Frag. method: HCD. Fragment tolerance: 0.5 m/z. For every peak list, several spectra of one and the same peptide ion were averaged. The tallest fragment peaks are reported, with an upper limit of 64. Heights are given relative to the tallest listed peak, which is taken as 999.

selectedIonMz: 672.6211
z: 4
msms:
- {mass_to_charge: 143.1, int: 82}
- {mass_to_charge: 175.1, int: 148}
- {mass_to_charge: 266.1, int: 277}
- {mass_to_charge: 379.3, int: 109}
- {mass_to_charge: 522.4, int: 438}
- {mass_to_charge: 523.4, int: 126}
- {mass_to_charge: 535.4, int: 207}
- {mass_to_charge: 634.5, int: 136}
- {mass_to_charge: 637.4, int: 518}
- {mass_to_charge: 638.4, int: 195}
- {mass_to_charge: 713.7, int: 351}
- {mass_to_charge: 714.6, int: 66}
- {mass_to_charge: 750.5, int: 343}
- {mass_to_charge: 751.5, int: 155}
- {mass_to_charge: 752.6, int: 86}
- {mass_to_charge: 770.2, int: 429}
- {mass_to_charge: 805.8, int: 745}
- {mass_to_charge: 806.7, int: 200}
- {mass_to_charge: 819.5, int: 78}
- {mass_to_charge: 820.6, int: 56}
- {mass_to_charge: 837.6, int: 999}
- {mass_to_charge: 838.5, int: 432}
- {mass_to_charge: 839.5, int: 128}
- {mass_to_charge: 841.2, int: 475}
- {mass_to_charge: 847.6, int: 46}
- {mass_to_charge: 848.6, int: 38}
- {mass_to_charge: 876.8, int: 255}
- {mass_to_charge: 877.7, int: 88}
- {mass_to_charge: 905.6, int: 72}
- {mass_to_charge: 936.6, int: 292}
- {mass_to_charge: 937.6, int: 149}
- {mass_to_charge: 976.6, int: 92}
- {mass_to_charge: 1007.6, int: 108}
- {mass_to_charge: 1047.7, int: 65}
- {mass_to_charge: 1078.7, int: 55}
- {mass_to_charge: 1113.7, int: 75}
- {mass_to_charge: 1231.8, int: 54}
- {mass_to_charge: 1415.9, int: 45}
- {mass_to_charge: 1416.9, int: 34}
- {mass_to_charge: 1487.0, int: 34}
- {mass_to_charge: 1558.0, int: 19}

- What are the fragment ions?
  175.1 y1 +R | 522.4 y4 +SFI | 637.4 y5 +D | 750.5 y6 +L | 837.6 y7 +S | 936.6 y8 +V | 1007.6 y9 +A | 1078.7 y10 +A | 266.1 b3 +GHA | 379.3 b4 +L | 535.4 b6 +GV | 634.5 b7 +V | 905.6 b10 +SLA | 976.6 b11 +A | 1113.7 b12 +H | 713.7 b16 2+ | 770.2 b17 2+ +L | 805.8 b18 2+ +A | 841.2 b19 2+ +A | 876.8 b20 2+ +A | 819.5 y7-H2O | 847.6 y17-H2O 2+ | 523.4 y4 M+1 | 638.4 y5 M+1 | 751.5 y6 M+1 | 838.5 y7 M+1 | 937.6 y8 M+1

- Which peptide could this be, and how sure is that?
  GHALGVVSLAAHPAGSLAAAVSLDSFIR
Confidence: 0.99

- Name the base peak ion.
  The ion at m/z 837.6 is y7, corresponding to the last 7 residues (SLDSFIR), charge 1+.

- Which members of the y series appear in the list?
  y1, y4, y5, y6, y7, y8, y9 and y10.